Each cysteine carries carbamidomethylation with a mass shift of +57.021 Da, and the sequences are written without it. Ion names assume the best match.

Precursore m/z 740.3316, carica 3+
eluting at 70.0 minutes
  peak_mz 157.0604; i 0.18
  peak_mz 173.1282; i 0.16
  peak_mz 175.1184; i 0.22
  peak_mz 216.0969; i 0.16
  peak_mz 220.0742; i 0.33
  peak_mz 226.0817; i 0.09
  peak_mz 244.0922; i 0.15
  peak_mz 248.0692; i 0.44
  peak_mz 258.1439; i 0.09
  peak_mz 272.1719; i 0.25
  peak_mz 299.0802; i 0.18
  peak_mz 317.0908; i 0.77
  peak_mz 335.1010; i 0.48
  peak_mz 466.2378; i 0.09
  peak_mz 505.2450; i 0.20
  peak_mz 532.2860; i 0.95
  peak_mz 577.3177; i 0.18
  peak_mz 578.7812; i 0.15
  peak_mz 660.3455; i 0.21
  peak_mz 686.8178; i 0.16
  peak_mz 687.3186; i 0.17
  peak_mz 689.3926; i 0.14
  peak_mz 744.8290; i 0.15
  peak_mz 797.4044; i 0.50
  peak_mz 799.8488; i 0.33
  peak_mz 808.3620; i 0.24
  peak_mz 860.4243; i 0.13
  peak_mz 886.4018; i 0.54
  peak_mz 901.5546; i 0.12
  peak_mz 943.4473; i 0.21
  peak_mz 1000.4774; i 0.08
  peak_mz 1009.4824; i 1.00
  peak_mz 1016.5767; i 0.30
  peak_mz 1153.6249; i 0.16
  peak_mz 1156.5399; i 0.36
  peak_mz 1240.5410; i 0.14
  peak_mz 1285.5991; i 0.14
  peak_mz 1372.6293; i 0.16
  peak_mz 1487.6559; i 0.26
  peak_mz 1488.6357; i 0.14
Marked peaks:
175.1184 → y1
272.1719 → y2
532.2860 → y4
660.3455 → y5
797.4044 → y6
1009.4824 → y8
505.2450 → y8++
1156.5399 → y9
578.7812 → y9++
1285.5991 → y10
1372.6293 → y11
686.8178 → y11++
1487.6559 → y12
808.3620 → y13++
886.4018 → y15++
248.0692 → b2
335.1010 → b3
799.8488 → y13-NH3++
317.0908 → b3-H2O
220.0742 → a2
216.0969 → int. QD-CO
244.0922 → int. QD
258.1439 → int. SIG
687.3186 → y11++ iso1
First choice: CSSIGVQDSEFPDHQPYPR (very strong)
Molecular formula: C95H139N27O33S; Calculated mass: 2217.9749 Da; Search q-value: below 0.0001; Species: Mus musculus; Precursor neutral mass: 2217.973 Da

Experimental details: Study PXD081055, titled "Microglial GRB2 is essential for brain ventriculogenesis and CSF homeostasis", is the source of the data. The biological source of the sample is Mus musculus. Sample details: material: whole brain; genotype: wild type (Grb2 fl/fl control). Digested with trypsin. MS2 spectra: HCD, acquired on Q Exactive Plus.